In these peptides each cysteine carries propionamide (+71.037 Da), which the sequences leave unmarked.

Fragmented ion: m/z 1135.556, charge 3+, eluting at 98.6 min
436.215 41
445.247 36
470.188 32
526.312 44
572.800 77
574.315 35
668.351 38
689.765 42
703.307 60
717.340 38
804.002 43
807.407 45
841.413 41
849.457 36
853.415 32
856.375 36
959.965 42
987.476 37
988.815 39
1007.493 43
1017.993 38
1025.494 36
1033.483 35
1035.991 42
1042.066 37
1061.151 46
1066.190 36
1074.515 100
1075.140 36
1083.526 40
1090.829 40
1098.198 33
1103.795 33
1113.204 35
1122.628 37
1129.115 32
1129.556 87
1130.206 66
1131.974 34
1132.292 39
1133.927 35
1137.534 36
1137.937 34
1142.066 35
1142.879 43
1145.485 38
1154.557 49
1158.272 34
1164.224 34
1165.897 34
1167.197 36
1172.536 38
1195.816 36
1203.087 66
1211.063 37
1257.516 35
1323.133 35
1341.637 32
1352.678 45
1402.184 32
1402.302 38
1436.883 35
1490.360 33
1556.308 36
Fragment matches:
m/z 849.457: y7
m/z 1402.184: y27^2+
m/z 703.307: b6
m/z 1025.494: b19^2+
m/z 856.375: b8-NH3
m/z 959.965: b17-NH3^2+
m/z 1129.556: prec-H2O^3+
Peptide matches:
1) LADQCTGLQGFLVFHSFGGGTGSGFTSLLMER (about even, 60%)

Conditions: Origin (species): Homo sapiens. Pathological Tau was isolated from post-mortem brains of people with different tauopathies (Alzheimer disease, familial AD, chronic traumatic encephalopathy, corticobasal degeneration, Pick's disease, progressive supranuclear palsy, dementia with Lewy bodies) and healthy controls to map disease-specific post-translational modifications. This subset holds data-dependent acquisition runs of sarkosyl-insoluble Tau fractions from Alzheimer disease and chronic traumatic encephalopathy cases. Recorded for this sample: material: cerebral cortex; clinical group: chronic traumatic encephalopathy; extract: sarkosyl-insoluble fraction. enzyme=trypsin. Note that the instrument was timsTOF Pro.